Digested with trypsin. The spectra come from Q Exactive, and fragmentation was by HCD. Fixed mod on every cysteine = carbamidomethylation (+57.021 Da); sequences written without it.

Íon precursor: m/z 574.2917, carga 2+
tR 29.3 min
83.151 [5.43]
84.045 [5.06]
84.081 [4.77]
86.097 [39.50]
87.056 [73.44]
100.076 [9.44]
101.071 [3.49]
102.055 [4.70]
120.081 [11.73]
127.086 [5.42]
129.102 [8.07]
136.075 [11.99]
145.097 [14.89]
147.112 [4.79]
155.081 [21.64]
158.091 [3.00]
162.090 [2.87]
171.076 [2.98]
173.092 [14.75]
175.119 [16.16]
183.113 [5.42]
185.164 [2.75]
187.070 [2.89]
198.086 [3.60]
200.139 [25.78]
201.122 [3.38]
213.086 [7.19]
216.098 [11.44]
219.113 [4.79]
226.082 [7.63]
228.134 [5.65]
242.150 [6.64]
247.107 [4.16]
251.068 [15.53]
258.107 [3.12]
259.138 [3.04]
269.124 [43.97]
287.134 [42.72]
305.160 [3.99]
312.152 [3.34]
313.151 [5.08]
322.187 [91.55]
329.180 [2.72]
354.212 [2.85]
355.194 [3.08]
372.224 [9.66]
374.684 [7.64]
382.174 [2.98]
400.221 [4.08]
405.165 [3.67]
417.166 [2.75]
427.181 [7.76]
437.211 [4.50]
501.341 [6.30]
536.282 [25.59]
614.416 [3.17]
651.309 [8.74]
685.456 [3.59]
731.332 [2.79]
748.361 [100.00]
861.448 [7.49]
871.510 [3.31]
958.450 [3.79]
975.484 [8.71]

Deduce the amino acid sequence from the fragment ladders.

Converting the precursor at m/z 574.2917 (2+) to neutral mass gives 1146.569 Da.

The y series goes from the C-terminus, and its starting value is water plus a proton (19.018):
y1 175.119: +156.101 = R
y2 322.187: +147.068 = F
y3 437.211: +115.024 = D
y4 536.282: +99.071 = V
y5 651.309: +115.027 = D
y6 748.361: +97.052 = P
y7 861.448: +113.087 = L/I
y8 975.484: +114.036 = N
MH+ exceeds the last y ion by 172.09, corresponding to a mass that would fit A + T

We read the b series from the N-terminus, starting from a proton (1.007):
b2 173.092: +172.085 = a mass that would fit A + T
b3 287.134: +114.042 = N
b4 400.221: +113.087 = L/I

These steps get as far as [gap 172.085]NLPDVDFR, leaving the gaps open. L stands for leucine or isoleucine, which have the same mass.

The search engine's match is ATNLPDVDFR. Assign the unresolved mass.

172.085 = AT (calculated 172.085)
Whole peptide: calculated 1146.567 Da, measured 1146.569.

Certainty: 99%
Explained peaks:
  175.119 y1
  322.187 y2
  437.211 y3
  536.282 y4
  651.309 y5
  748.361 y6
  374.684 y6^2
  861.448 y7
  975.484 y8
  173.092 b2
  287.134 b3
  400.221 b4
  158.091 y1-17
  305.160 y2-17
  731.332 y6-17
  155.081 b2-18
  269.124 b3-18
  145.097 a2
  259.138 a3
  372.224 a4
  198.086 internal-TN-18
  200.139 internal-NL-28
  213.086 internal-PD
  216.098 internal-TN
  228.134 internal-NL
  312.152 internal-PDV
  329.180 internal-TNL
  427.181 internal-PDVD
  86.097 imm. L/I
  87.056 imm. N
  120.081 imm. F